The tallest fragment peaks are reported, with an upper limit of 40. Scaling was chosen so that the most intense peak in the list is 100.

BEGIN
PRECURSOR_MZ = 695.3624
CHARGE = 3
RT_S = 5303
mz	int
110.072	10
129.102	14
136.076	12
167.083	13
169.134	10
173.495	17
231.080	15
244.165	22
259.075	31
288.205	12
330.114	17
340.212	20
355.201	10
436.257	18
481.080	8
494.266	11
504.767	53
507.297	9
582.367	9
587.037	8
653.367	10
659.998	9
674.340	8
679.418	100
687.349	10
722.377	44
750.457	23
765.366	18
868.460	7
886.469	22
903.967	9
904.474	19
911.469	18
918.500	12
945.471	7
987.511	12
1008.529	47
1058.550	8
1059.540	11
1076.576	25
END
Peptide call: KTYITDPVSAPC(+58.01)APPLQPK (prob. 0.90)
Modifications: carboxymethylation on C12
Precursor error: -0.3 ppm
Intensity explained: 72%
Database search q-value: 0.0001
From protein: Lipoma-preferred partner (LPP, Q93052)
Fragment ions:
mz,ion
679.42,y6
504.77,y9++
1008.53,y9
722.38,b6
259.08,int(PC(+58.01))
1076.58,b10
750.46,y7
244.17,y2
340.21,y6++
436.26,int(PPLQ)
911.47,y8
330.11,int(APC(+58.01))
231.08,int(PC(+58.01)-CO)
129.10,y1-H2O
987.51,b9-H2O
136.08,imm. Y
918.50,b8
1059.54,b10-NH3
494.27,b9-H2O++
355.20,y3-NH3
582.37,y5
1058.55,b10-H2O

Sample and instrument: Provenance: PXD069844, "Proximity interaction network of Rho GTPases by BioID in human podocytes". The specimen is from Homo sapiens. Sample conditions: material: immortalized podocytes, streptavidin pulldown; treatment: BioID bait Rac1; genotype: wild type. The proteins had been digested by trypsin. The data come from Orbitrap Fusion.